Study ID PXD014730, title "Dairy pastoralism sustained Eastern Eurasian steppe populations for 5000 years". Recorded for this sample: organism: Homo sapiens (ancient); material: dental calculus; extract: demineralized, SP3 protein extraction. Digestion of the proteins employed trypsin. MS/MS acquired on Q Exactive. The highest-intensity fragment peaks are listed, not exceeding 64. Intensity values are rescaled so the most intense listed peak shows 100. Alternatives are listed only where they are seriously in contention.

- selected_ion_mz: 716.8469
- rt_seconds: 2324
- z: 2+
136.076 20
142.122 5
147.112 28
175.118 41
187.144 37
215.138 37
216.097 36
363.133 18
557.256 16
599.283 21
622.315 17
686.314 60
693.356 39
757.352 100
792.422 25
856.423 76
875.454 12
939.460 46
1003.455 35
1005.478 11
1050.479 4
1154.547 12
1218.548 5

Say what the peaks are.
* 147.11 = y1
* 599.28 = y5
* 686.31 = y6
* 757.35 = y7
* 856.42 = y8
* 1003.46 = y9
* 1218.55 = y11
* 215.14 = b2
* 622.32 = y6-64
* 693.36 = y7-64
* 792.42 = y8-64
* 939.46 = y9-64
* 557.26 = y10-18^2
* 1154.55 = y11-64
* 187.14 = a2
* 216.10 = SQ internal
* 363.13 = SQM[Oxidation] internal

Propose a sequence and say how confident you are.
LTSQM[Oxidation]VASGM[Oxidation]FTK [near certain, 99%]

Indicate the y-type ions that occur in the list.
y1, y5, y6, y7, y8, y9 and y11.